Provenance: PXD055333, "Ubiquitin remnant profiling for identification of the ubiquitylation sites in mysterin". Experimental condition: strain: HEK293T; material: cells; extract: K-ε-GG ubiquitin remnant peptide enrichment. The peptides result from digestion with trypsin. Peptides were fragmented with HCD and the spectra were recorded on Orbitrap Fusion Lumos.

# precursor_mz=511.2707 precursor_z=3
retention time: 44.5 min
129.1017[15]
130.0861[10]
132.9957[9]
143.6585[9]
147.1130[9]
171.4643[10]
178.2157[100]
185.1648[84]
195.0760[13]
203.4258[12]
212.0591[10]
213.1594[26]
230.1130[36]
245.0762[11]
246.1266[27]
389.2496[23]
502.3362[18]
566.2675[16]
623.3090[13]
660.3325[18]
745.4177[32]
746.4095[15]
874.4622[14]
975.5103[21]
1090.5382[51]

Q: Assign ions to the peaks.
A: 129.1017: y1-18, 130.0861: y1-17, 147.1130: y1, 185.1648: a2, 213.1594: b2, 230.1130: int(TQ), 389.2496: y2, 502.3362: y3, 660.3325: y10^2+, 745.4177: y5, 874.4622: y6, 975.5103: y7, 1090.5382: y8

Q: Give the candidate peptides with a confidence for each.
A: LVTQDTENELK[+114.0429]K (near certain, 99%)

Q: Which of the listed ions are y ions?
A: y1, y2, y3, y5, y6, y7, y8 and y10.

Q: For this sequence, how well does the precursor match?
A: Error +0.9 ppm vs. calculated m/z 511.2703.

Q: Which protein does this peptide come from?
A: Signal transducer and activator of transcription 5A (STAT5A, P42229), residues 153 to 164; the same sequence is also encoded elsewhere (other genes: 1).

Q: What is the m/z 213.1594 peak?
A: The peak at m/z 213.1594 is the ion b2, which here means the first 2 residues (LV), charge 1+.